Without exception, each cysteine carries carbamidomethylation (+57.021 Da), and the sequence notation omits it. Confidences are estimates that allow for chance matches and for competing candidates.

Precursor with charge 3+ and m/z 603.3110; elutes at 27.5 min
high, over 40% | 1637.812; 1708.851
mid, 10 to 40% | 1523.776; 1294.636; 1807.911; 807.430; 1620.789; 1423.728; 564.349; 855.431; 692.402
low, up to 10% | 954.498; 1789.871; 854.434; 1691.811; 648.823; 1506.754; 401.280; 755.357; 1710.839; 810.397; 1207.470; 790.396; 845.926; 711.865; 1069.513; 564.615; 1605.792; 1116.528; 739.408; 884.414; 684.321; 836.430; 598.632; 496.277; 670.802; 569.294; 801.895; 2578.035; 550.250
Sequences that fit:
- VANTKPQDFDQYILR (99%)
PTMs: none | Chemical formula: C81H126N22O25 | Theoretical neutral mass: 1806.9264 Da | Error: -8.4 ppm | Cleavages seen: 11 of 14 | Precursor neutral mass: 1806.911 Da | Order not fixed by the main ion series: P6-Q7, I13-R15
Ion assignments:
  401.280 y3
  496.277 b5-H2O
  550.250 b10-NH3^2
  564.349 y4
  692.402 y5
  711.865 y11^2
  739.408 b7
  790.396 y6-NH3
  807.430 y6
  810.397 y13-H2O^2
  836.430 b8-H2O
  845.926 y14-H2O^2
  854.434 b8
  954.498 y7
  1069.513 y8
  1116.528 b10
  1294.636 y10
  1506.754 y12-NH3
  1523.776 y12
  1620.789 y13-NH3
  1637.812 y13
  1691.811 y14-NH3
  1708.851 y14
  1807.911 precursor

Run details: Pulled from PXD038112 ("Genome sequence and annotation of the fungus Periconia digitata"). The sample derives from Periconia digitata. The proteins were cleaved with trypsin. The spectra were recorded on timsTOF Pro.